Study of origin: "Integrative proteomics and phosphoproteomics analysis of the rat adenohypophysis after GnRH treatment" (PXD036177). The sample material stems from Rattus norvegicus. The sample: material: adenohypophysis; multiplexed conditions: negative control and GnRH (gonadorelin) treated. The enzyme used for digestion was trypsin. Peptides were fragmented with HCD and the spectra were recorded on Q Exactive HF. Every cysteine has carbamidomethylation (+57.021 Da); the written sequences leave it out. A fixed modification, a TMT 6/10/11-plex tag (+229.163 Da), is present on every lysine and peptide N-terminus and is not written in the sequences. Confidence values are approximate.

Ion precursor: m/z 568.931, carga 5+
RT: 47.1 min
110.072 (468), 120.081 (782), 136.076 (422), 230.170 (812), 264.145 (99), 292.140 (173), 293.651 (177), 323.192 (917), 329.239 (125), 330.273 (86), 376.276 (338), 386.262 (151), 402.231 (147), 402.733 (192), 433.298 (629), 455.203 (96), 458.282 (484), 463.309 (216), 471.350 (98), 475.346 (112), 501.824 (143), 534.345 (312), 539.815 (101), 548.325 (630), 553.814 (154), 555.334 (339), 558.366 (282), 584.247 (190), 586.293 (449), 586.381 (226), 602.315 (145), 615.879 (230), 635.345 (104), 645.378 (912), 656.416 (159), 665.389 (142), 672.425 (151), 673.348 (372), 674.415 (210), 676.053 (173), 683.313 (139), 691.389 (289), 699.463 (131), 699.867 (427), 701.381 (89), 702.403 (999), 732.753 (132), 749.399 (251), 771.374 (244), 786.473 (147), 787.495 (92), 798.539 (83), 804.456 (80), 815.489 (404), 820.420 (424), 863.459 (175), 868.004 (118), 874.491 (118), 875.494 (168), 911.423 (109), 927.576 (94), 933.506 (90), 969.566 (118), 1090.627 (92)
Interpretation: VEPFLPGHYEVLDLKPN(deam)GK 99%
PTMs: deamidation on N17; Calculated mass: 2839.6093 Da; Intensity explained: 71%; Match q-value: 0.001; Protein: Asparagine synthetase [glutamine-hydrolyzing] (Asns, P49088); Species: Rattus norvegicus; Precursor neutral mass: 2839.619 Da; Residues the ladder does not order: P6-G7
Ions assigned:
110.07,Imm-H
120.08,Imm-F
136.08,Imm-Y
230.17,whole tag
292.14,internal PGH
323.19,y4++
329.24,b1
376.28,y1
433.30,y2
455.20,internal PGHY
458.28,b2
471.35,internal LK
501.82,y5++
548.33,y3
553.81,b8++
555.33,b3
558.37,y6++
584.25,internal PGHYE
586.38,internal DLK
615.88,y7++
635.35,b9++
645.38,y4
672.43,y8++
676.05,y14+++
683.31,internal PGHYEV
699.46,internal LDLK
699.87,b10++
702.40,b4
732.75,b15+++
749.40,b11++
786.47,y10++
787.50,a5
815.49,b5
863.46,b13++
868.00,y11++
969.57,b7